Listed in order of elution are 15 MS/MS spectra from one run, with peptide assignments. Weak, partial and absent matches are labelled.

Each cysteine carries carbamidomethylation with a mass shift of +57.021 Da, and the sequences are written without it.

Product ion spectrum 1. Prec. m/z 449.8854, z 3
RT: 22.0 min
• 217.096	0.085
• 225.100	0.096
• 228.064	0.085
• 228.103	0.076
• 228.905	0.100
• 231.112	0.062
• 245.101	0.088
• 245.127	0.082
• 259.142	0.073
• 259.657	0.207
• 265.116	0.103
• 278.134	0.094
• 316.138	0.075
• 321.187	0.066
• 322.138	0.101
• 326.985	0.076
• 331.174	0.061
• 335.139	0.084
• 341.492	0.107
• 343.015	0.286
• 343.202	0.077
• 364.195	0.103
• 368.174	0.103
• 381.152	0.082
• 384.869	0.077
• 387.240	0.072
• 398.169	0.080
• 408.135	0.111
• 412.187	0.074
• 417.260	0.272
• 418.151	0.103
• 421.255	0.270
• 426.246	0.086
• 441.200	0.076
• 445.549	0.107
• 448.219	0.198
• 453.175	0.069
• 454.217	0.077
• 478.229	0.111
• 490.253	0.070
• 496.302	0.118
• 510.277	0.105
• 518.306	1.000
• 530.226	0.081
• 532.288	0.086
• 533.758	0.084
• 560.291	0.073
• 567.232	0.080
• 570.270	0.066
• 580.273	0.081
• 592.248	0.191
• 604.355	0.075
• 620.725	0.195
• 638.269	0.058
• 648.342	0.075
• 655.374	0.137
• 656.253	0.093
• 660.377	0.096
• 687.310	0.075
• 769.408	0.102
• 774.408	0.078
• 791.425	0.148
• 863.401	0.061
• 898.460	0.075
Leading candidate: FNSTENHPFVR
Reliability: 99%
Mods: none
Explained intensity: 25%
Backbone bonds with an ion: 5 of 10
Precursor neutral mass: 1346.634 Da
Residues the ladder does not order: F1-T4, F9-R11
Peak annotations: 259.657 -> y4^2, 381.152 -> internal ENH, 421.255 -> y3, 518.306 -> y4, 655.374 -> y5, 769.408 -> y6, 898.460 -> y7

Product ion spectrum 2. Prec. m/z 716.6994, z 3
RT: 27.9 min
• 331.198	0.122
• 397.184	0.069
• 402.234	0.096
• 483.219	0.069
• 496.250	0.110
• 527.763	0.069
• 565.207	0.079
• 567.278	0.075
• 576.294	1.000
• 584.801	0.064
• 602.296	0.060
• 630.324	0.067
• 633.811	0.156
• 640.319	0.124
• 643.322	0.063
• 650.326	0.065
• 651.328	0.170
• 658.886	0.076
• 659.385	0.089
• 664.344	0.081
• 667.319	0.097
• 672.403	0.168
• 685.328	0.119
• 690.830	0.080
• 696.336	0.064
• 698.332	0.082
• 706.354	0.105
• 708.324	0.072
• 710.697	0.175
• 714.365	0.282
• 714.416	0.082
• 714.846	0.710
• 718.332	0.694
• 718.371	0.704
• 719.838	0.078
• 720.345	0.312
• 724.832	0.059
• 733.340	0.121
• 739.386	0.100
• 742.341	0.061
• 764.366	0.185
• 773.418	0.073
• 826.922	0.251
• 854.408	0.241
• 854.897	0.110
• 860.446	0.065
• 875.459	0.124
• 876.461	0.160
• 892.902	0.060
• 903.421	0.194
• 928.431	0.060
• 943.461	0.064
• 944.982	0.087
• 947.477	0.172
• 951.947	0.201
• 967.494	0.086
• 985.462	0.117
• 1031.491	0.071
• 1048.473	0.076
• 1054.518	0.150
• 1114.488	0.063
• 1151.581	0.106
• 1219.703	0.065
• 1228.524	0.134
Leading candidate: SATHVFAASDRPAVIYSNNK
Reliability: 90%
Mods: none
Explained intensity: 16%
Backbone bonds with an ion: 5 of 19
Precursor neutral mass: 2147.076 Da
Residues the ladder does not order: S1-T3, A8-K20
Peak annotations: 397.184 -> b4, 496.250 -> b5, 630.324 -> y11-NH3^2, 643.322 -> b6, 696.336 -> b7-H2O, 710.697 -> precursor-H2O^3, 714.365 -> b7, 826.922 -> y15^2, 854.408 -> b9-H2O, 876.461 -> y16^2, 944.982 -> y17^2

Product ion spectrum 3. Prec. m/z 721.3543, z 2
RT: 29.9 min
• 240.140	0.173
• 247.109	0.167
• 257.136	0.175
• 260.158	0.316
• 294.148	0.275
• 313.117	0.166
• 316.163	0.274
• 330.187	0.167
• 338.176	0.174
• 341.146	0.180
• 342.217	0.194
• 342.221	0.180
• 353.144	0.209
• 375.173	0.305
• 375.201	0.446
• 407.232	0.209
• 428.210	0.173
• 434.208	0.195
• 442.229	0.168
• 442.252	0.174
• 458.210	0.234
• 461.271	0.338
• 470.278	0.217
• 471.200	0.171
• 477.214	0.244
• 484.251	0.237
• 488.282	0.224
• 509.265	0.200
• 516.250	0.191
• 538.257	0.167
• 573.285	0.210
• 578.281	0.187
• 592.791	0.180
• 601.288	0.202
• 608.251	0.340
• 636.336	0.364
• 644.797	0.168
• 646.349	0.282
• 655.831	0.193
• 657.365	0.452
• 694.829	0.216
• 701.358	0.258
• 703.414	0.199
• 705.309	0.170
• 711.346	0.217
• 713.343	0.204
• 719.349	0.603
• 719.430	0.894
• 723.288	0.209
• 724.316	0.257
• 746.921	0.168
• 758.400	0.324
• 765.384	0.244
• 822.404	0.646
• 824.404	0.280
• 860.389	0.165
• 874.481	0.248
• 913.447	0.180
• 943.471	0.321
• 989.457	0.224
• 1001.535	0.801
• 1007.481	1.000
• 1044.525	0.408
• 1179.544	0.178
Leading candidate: VSFTGQGETQLM(+15.99)K
Reliability: 99%
Mods: oxidation on M12
Explained intensity: 21%
Backbone bonds with an ion: 6 of 12
Precursor neutral mass: 1440.694 Da
Residues the ladder does not order: V1-T4, G5-Q6, T9-Q10, M12-K13
Peak annotations: 294.148 -> y2, 316.163 -> b3-H2O, 407.232 -> y3, 636.336 -> y5, 758.400 -> y7-CH4SO, 765.384 -> y6, 822.404 -> y7, 1007.481 -> y9, 1044.525 -> y10-CH4SO

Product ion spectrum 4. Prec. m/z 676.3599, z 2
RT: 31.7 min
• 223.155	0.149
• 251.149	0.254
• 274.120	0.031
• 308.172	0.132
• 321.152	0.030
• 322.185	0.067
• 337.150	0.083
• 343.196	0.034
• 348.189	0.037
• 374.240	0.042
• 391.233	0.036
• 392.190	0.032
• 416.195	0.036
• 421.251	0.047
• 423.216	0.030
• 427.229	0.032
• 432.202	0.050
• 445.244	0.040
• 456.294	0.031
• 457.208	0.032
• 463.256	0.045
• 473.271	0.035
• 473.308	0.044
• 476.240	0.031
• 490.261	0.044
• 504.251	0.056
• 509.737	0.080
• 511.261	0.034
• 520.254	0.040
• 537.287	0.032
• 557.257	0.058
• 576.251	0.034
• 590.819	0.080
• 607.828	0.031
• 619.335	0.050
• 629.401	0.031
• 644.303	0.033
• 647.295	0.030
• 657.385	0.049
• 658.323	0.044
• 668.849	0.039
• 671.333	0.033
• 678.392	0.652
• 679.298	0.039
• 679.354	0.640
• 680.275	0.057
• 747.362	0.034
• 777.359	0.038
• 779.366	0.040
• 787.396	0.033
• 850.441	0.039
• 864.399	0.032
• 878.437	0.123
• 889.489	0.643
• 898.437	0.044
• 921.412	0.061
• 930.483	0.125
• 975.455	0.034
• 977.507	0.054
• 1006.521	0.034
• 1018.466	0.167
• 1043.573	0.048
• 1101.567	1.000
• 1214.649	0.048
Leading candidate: HLPDPIAAQAYR
Reliability: 90%
Mods: none
Explained intensity: 47%
Backbone bonds with an ion: 4 of 11
Precursor neutral mass: 1350.705 Da
Residues the ladder does not order: P3-D4, P5-I6, A7-R12
Peak annotations: 223.155 -> a2, 251.149 -> b2, 321.152 -> y2-NH3, 392.190 -> y3-NH3, 445.244 -> y8^2, 520.254 -> y4-NH3, 607.828 -> y11^2, 679.354 -> y6, 889.489 -> y8, 1101.567 -> y10, 1214.649 -> y11

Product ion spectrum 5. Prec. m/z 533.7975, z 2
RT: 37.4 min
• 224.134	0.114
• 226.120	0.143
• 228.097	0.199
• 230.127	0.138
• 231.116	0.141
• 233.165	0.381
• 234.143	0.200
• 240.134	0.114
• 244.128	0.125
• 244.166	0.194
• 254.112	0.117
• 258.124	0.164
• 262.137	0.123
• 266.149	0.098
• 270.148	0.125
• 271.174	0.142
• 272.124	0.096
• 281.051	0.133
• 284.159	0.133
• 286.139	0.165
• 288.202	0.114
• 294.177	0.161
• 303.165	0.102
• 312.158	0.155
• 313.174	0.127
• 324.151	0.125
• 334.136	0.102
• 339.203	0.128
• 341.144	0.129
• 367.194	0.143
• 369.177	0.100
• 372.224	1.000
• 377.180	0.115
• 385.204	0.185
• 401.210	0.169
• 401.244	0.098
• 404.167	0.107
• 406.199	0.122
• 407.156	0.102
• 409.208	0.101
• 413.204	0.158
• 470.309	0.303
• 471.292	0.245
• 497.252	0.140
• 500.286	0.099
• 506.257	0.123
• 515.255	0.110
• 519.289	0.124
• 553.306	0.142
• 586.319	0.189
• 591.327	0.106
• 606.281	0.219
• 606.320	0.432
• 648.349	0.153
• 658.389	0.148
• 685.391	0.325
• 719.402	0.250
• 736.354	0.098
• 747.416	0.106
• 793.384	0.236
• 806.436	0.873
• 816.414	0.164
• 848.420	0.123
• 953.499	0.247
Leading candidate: IFSLSTGSVR
Reliability: 99%
Mods: none
Explained intensity: 24%
Backbone bonds with an ion: 5 of 9
Precursor neutral mass: 1065.580 Da
Residues the ladder does not order: T6-R10
Peak annotations: 226.120 -> internal GSV-H2O, 233.165 -> a2, 244.128 -> internal GSV, 401.210 -> y4-NH3, 519.289 -> y5, 606.320 -> y6, 719.402 -> y7, 806.436 -> y8, 953.499 -> y9

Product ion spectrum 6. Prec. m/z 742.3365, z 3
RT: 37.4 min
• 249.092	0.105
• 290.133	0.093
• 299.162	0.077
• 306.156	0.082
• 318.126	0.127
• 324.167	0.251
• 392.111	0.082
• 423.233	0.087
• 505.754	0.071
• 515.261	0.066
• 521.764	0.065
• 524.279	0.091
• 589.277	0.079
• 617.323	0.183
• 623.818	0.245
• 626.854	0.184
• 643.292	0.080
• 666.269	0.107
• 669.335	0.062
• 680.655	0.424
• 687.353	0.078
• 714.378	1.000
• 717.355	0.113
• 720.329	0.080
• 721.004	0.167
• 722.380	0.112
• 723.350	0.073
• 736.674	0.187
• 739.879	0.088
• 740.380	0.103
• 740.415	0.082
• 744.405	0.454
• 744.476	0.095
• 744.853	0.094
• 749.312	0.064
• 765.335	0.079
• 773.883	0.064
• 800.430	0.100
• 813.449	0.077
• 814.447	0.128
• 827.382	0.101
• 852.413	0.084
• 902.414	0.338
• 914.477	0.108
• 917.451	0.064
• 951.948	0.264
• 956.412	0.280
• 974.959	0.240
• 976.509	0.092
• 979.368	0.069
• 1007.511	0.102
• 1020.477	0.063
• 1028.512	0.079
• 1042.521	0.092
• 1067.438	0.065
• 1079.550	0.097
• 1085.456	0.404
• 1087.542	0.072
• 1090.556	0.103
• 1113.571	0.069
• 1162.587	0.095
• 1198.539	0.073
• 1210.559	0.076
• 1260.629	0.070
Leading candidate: M(+15.99)EDTNASVDPPKDGFTDLEK
Reliability: 60%
Precursor neutral mass: 2223.988 Da
Peak annotations: 249.092 -> a2, 392.111 -> b3, 623.818 -> y11^2, 721.004 -> precursor-CH4SO^3, 917.451 -> y17^2, 974.959 -> y18^2, 979.368 -> b9

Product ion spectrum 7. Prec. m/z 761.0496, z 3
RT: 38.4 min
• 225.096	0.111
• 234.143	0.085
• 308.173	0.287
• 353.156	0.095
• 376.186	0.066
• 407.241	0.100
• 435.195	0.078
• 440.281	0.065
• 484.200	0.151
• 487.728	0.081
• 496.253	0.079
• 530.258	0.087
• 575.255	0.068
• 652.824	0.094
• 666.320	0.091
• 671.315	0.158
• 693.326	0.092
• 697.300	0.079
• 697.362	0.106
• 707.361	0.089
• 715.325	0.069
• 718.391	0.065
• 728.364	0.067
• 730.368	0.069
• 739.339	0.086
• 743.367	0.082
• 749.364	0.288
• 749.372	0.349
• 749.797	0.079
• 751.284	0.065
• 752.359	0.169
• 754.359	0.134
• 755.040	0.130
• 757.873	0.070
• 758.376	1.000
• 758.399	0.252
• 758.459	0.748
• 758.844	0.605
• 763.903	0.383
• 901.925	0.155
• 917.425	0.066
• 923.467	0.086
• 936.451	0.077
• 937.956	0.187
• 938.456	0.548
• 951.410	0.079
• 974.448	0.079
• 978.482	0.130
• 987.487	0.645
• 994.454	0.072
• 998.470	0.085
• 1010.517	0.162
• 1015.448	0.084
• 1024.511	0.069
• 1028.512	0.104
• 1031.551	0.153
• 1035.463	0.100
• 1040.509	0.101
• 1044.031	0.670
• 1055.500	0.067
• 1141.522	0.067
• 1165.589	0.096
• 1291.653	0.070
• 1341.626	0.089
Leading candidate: GHLVGSFLEGGTKEEYETISK
Reliability: 90%
Mods: none
Explained intensity: 23%
Backbone bonds with an ion: 6 of 20
Precursor neutral mass: 2280.127 Da
Residues the ladder does not order: G1-H2, G5-K13, E14-E17, T18-I19, S20-K21
Peak annotations: 234.143 -> y2, 308.173 -> b3, 407.241 -> b4, 755.040 -> precursor-H2O^3, 917.425 -> b17^2, 937.956 -> y17^2, 978.482 -> y18-H2O^2, 987.487 -> y18^2, 998.470 -> y8, 1024.511 -> b19^2, 1044.031 -> y19^2

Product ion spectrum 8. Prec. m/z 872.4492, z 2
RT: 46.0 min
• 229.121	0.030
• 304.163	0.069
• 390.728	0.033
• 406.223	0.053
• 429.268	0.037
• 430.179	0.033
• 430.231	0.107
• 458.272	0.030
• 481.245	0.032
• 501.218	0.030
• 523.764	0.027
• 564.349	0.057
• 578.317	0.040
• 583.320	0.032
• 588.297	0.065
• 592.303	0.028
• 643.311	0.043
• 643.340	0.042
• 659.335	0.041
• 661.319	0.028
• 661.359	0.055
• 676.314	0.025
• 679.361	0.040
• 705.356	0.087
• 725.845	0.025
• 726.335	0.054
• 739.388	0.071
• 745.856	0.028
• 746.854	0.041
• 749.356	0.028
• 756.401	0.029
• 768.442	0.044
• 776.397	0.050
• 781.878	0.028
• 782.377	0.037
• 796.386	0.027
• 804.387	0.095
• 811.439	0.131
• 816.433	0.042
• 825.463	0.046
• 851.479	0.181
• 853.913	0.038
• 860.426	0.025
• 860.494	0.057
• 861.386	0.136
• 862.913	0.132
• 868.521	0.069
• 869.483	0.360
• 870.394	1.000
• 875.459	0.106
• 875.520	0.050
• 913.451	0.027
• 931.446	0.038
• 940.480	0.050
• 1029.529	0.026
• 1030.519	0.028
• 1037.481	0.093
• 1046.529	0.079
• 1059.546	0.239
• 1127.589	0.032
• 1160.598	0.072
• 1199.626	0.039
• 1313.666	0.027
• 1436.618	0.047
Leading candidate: IGM(+15.99)LNAVQELASAPEGK
Reliability: 90%
Mods: oxidation on M3
Explained intensity: 6%
Backbone bonds with an ion: 6 of 16
Precursor neutral mass: 1742.884 Da
Residues the ladder does not order: I1-L4, A6-V7, Q8-L10, S12-A13, P14-K17
Peak annotations: 430.231 -> y4, 588.297 -> y6, 659.335 -> y7, 1029.529 -> y10, 1199.626 -> y12, 1313.666 -> y13

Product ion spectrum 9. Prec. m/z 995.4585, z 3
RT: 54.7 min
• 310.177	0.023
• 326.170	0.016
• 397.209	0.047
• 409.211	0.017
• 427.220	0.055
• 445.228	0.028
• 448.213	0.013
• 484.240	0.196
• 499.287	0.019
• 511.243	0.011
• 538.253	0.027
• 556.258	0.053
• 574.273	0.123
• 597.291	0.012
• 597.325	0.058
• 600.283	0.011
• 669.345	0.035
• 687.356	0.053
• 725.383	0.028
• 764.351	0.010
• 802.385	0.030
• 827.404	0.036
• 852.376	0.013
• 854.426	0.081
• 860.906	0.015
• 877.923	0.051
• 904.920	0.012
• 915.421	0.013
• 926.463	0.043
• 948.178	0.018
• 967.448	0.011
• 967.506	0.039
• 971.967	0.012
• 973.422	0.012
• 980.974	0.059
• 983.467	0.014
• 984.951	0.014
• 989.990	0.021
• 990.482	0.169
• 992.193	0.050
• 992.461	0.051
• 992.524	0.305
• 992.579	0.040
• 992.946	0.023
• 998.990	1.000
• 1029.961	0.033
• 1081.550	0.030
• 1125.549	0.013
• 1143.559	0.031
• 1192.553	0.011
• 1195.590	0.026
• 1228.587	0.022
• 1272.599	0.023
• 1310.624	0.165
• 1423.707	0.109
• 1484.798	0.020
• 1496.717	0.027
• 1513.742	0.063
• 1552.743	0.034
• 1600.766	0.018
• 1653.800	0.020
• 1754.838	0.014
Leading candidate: HDDKLQDGAECGFQCALLYTTISGER
Reliability: 60%
Precursor neutral mass: 2983.354 Da
Peak annotations: 448.213 -> y4, 852.376 -> b7, 926.463 -> y8, 973.422 -> b17^2, 1029.961 -> b18^2

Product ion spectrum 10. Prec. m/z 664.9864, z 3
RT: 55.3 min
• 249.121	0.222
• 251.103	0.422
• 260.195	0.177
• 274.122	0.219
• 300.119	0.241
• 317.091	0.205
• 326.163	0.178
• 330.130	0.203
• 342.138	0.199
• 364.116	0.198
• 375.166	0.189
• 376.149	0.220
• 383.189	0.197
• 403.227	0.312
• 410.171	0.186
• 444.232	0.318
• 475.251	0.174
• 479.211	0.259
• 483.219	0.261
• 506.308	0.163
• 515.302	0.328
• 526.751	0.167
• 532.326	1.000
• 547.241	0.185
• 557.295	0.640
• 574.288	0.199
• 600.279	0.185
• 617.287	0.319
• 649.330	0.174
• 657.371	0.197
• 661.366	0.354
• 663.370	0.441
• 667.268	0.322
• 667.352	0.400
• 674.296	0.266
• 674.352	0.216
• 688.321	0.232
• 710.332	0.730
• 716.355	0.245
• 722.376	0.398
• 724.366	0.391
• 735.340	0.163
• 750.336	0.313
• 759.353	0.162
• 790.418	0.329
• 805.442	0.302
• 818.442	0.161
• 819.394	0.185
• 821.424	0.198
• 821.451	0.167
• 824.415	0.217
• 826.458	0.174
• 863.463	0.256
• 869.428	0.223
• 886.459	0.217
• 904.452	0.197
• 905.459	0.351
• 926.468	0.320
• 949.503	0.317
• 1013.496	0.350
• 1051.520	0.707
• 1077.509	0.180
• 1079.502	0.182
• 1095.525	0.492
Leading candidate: LACSSVFGSASGFTDM(+15.99)LVK
Reliability: 90%
Mods: oxidation on M16
Explained intensity: 14%
Backbone bonds with an ion: 6 of 18
Precursor neutral mass: 1991.937 Da
Residues the ladder does not order: L1-V6, F7-A10, T14-D15, M16-K19
Peak annotations: 506.308 -> y4, 600.279 -> b6-H2O, 688.321 -> y13^2, 722.376 -> y6, 805.442 -> y7-CH4SO, 869.428 -> y7, 926.468 -> y8, 949.503 -> y9-CH4SO, 1013.496 -> y9

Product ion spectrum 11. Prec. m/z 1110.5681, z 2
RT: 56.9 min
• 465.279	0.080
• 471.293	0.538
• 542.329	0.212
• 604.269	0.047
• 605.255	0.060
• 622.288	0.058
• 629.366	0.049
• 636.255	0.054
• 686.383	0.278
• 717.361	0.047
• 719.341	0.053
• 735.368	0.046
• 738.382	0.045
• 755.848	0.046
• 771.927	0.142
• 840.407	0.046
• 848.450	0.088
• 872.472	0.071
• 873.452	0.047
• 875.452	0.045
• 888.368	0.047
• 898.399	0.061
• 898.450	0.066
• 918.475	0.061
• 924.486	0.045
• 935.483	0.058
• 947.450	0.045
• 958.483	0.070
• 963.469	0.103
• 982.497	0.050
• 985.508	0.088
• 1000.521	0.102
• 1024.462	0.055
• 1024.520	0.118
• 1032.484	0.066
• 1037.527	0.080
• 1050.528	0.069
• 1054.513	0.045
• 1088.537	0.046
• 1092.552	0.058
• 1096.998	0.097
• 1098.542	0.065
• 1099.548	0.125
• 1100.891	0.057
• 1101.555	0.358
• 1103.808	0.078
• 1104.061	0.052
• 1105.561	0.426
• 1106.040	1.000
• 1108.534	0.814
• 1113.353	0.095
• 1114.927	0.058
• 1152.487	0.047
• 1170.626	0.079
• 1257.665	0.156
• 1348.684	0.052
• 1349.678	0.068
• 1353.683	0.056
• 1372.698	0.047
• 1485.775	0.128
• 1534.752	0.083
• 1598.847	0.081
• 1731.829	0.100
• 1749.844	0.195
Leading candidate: TAATNYLLDSGIQWGSAPQVK
Reliability: 99%
Mods: none
Explained intensity: 44%
Backbone bonds with an ion: 12 of 20
Precursor neutral mass: 2219.122 Da
Residues the ladder does not order: T1-A2, A3-Y6, G11-I12, P18-K21
Peak annotations: 471.293 -> y4, 542.329 -> y5, 604.269 -> b6-H2O, 605.255 -> b6-NH3, 622.288 -> b6, 629.366 -> y6, 686.383 -> y7, 717.361 -> b7-H2O, 735.368 -> b7, 848.450 -> b8, 872.472 -> y8, 935.483 -> a9, 963.469 -> b9, 982.497 -> y9-H2O, 1000.521 -> y9, 1024.520 -> y19^2, 1032.484 -> b10-H2O, 1050.528 -> b10, 1101.555 -> precursor-H2O^2, 1170.626 -> y11, 1257.665 -> y12, 1348.684 -> b13, 1349.678 -> b13 isotope, 1372.698 -> y13, 1485.775 -> y14, 1534.752 -> b14, 1598.847 -> y15, 1731.829 -> b17-H2O, 1749.844 -> b17

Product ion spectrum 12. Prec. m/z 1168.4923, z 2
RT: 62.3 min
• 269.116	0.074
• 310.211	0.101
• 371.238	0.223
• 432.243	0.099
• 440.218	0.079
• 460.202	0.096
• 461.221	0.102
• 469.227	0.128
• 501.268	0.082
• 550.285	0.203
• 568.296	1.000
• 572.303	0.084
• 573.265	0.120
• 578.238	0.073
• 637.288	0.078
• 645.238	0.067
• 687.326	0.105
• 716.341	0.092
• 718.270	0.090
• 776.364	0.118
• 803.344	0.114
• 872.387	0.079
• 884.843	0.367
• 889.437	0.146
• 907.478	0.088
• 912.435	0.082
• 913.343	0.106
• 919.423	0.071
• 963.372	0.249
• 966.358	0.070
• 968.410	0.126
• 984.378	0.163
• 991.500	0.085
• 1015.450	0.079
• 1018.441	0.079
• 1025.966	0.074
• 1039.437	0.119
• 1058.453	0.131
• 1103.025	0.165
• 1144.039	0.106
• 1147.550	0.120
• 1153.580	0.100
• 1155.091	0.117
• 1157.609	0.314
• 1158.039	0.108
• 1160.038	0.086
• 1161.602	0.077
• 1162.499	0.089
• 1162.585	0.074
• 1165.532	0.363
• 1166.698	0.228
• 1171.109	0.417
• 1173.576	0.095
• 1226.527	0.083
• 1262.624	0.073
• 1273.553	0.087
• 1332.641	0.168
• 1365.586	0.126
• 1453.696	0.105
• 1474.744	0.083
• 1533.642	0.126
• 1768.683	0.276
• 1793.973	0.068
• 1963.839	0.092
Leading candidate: EEPLVPDEMWFCPQCNER
Reliability: 90%
Mods: only the fixed ones
Explained intensity: 32%
Backbone bonds with an ion: 7 of 17
Precursor neutral mass: 2334.970 Da
Residues the ladder does not order: P3-L4, P6-W10, P13-Q14, C15-R18
Peak annotations: 310.211 -> internal PLV, 469.227 -> b4, 550.285 -> b5-H2O, 568.296 -> b5, 578.238 -> y4, 803.344 -> y6, 884.843 -> y13^2, 963.372 -> y7, 1039.437 -> y16^2, 1226.527 -> b10, 1533.642 -> b12, 1768.683 -> y13

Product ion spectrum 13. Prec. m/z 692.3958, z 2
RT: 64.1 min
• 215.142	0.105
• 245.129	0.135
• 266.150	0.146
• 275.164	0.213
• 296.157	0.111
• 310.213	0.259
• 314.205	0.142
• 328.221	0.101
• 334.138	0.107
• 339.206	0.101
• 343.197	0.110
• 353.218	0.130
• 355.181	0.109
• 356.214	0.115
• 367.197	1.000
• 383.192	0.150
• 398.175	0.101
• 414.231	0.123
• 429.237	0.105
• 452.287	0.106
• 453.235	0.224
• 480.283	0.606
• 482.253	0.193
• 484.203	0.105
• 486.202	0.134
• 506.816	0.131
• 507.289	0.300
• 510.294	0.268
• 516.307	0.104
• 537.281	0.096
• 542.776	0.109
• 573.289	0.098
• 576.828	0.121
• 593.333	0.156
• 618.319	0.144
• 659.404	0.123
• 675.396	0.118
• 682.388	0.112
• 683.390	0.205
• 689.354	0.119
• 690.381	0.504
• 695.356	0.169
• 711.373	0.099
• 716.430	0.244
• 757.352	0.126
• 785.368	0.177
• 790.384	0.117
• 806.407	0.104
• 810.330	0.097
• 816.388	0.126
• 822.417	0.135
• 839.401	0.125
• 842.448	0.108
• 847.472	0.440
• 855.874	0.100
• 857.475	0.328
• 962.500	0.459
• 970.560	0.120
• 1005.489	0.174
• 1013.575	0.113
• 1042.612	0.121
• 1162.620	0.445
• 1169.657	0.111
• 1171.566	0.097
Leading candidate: TLQAISFLSYLK
Reliability: 90%
Mods: none
Explained intensity: 14%
Backbone bonds with an ion: 5 of 11
Precursor neutral mass: 1382.777 Da
Residues the ladder does not order: T1-L2, S6-L8, S9-K12
Peak annotations: 215.142 -> b2, 343.197 -> b3, 414.231 -> b4, 429.237 -> y7^2, 510.294 -> y4, 576.828 -> y10-NH3^2, 683.390 -> precursor-H2O^2, 857.475 -> y7, 970.560 -> y8, 1169.657 -> y10

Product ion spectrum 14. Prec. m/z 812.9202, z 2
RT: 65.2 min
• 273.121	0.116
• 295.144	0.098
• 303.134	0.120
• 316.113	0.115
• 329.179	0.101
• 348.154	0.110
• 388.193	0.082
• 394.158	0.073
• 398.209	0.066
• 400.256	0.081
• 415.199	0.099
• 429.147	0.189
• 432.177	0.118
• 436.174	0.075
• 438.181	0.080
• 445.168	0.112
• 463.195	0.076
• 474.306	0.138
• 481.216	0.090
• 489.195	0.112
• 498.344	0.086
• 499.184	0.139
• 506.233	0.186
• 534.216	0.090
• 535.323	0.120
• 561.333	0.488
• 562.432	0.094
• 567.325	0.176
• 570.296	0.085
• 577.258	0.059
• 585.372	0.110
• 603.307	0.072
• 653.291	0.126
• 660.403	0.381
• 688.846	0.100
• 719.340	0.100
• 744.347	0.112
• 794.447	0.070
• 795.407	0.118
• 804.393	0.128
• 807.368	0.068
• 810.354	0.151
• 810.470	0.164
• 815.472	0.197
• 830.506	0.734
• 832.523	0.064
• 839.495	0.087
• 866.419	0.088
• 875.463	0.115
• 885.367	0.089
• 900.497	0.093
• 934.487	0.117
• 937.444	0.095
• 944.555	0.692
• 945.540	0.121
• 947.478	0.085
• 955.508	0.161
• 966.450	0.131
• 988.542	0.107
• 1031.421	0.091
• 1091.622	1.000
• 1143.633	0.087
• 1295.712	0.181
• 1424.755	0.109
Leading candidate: AEEGFFNGLVSSVIR
Reliability: 99%
Mods: none
Explained intensity: 41%
Backbone bonds with an ion: 8 of 14
Precursor neutral mass: 1623.826 Da
Residues the ladder does not order: A1-E2, G4-F5, G8-L9, S12-R15
Peak annotations: 295.144 -> internal FF, 316.113 -> internal EEG, 474.306 -> y4, 534.216 -> b5, 561.333 -> y5, 660.403 -> y6, 830.506 -> y8, 944.555 -> y9, 1091.622 -> y10, 1295.712 -> y12, 1424.755 -> y13

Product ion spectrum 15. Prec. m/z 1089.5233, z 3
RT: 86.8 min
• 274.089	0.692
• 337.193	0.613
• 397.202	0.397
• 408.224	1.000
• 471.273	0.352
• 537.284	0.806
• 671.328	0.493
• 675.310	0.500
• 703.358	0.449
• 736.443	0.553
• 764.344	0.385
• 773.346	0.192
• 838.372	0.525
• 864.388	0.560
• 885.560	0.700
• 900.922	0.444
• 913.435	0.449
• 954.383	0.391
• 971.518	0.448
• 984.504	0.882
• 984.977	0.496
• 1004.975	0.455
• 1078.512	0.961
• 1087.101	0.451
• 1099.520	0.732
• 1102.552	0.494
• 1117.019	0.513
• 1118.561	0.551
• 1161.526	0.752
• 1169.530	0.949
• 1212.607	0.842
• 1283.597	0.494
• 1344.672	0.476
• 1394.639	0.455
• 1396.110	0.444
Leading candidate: QDGQVFYSMLLENNSQSLLDGFMIQFNK
Reliability: 90%
Mods: none
Explained intensity: 30%
Backbone bonds with an ion: 7 of 27
Precursor neutral mass: 3265.548 Da
Residues the ladder does not order: Q1-F6, S8-L10, L11-L18, G21-Q25, F26-K28
Peak annotations: 408.224 -> y3, 675.310 -> b6, 838.372 -> b7, 984.504 -> y8, 1099.520 -> y9, 1169.530 -> b10, 1212.607 -> y10, 1394.639 -> b12-NH3

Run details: The specimen is from Arabidopsis thaliana. Protease used: trypsin. Note that the instrument was maXis.